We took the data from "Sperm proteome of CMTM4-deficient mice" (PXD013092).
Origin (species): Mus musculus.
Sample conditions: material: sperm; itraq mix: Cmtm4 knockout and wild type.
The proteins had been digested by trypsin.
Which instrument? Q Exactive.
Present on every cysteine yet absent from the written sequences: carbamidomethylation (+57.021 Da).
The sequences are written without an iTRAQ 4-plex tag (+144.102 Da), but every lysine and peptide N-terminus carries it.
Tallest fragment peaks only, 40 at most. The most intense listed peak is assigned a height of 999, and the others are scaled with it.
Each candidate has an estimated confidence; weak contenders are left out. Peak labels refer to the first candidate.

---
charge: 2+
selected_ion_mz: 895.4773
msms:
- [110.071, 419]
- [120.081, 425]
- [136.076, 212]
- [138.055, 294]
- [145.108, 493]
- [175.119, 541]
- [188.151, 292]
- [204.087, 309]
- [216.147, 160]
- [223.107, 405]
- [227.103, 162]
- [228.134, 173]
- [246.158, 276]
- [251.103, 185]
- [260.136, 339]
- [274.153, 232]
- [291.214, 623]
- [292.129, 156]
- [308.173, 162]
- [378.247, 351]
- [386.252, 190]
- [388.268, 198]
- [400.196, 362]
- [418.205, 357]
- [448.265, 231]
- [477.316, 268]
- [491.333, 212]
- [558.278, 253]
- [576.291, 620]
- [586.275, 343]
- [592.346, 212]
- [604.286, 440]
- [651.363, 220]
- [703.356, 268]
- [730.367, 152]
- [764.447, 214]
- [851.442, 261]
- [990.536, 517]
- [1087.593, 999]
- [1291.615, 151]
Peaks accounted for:
- y1 +K, 291.214
- y2 +S, 378.247
- y3 +L, 491.333
- y4 +C, 651.363
- y5 +L, 764.447
- y7 +PE, 990.536
- y8 +P, 1087.593
- b1 +E, 274.153
- b3 +GS, 418.205
- b4 +W, 604.286
- b5 +V, 703.356
- b3-H2O, 400.196
- b4-H2O, 586.275
- a1, 246.158
- a4, 576.291
- PE internal, 227.103
- intact tag, 145.108
Leading candidate: EGSWVPPELCLSK
Confidence in the match: 0.99
Mods: only the fixed ones; Chemical formula: C75[13C]6H128N18[15N]2O23S; Monoisotopic mass: 1788.9324 Da; Share of listed intensity explained: 53%; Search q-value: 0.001; Organism: Mus musculus; Neutral mass: 1788.940 Da